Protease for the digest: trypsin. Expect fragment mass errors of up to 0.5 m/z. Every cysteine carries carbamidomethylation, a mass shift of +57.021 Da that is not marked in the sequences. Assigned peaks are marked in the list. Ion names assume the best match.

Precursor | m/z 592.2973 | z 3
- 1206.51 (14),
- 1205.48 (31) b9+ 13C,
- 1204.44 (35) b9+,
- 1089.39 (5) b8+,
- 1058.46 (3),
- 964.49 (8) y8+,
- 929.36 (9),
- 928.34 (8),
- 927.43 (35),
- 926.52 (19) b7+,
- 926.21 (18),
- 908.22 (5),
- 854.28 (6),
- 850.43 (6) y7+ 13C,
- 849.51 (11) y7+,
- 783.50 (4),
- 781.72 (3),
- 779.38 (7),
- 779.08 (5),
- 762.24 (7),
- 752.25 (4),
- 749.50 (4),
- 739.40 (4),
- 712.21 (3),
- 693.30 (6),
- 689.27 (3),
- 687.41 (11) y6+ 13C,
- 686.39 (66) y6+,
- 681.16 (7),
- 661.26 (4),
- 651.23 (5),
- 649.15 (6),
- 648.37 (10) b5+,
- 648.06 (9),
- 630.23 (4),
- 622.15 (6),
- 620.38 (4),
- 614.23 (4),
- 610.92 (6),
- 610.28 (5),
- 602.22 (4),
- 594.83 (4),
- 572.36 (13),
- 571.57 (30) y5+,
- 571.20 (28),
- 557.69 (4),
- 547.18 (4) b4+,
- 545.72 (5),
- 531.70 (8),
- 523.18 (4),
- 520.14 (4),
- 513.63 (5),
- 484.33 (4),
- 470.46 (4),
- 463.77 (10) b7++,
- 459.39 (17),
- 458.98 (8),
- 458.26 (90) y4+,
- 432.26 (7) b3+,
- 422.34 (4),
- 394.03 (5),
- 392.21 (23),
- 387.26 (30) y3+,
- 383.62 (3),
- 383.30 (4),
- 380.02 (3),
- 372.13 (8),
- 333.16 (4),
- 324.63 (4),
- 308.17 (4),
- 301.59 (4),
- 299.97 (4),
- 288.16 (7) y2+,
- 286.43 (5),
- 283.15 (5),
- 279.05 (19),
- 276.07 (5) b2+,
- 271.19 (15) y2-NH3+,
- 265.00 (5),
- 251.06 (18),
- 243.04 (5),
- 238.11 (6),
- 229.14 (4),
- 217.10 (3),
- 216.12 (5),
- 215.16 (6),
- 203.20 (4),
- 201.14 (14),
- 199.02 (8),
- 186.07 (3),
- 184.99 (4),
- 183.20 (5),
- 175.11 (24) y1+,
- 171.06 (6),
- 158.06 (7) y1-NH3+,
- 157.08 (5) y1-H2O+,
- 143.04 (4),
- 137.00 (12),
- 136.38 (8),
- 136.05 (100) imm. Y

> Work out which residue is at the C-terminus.
Arginine (R).

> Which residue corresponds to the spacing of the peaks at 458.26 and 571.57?
The residue matching the gap of 113.31 is leucine or isoleucine (L/I), residue mass 113.08.

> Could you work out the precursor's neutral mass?
The m/z less the proton mass (1.00728), all multiplied by 3, is 1773.870 Da.

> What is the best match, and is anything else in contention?
1) FQRDTYDYDIAVLR, very high, 99%

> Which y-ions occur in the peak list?
y1, y2, y3, y4, y5, y6, y7 and y8.

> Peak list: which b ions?
b2, b3, b4, b5, b7, b8 and b9.